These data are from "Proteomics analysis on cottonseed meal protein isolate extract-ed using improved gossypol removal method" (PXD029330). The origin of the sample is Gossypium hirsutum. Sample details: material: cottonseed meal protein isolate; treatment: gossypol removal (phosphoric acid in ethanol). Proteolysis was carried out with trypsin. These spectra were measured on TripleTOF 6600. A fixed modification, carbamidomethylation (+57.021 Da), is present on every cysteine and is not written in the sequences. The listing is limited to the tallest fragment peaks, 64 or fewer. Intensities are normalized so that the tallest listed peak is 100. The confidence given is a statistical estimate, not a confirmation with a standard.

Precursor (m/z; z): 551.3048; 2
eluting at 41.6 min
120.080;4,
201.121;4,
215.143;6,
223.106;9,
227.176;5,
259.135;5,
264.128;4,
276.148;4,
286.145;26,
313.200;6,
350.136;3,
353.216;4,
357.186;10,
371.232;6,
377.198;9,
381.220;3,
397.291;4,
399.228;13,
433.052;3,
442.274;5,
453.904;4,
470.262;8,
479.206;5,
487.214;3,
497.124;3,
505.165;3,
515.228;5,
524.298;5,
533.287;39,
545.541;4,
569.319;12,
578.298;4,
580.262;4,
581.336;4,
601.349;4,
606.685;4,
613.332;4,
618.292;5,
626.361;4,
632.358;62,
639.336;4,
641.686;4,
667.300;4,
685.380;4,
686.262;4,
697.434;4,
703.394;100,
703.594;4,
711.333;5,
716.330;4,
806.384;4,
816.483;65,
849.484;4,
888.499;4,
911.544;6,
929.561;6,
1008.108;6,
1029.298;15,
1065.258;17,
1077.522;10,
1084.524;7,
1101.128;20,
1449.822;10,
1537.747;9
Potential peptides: {"GDLLAVGVTEK": "leaning, 75%", "GDILAVGVTEK": "doubtful, 15%"}
Ion assignments, taking the likeliest candidate: 377.198 [y3] | 533.287 [y5] | 632.358 [y6] | 703.394 [y7] | 816.483 [y8] | 929.561 [y9] | 286.145 [b3] | 399.228 [b4] | 470.262 [b5] | 569.319 [b6] | 626.361 [b7] | 685.380 [y7-H2O] | 911.544 [y9-H2O] | 381.220 [b4-H2O] | 201.121 [internal VT] | 227.176 [internal LL]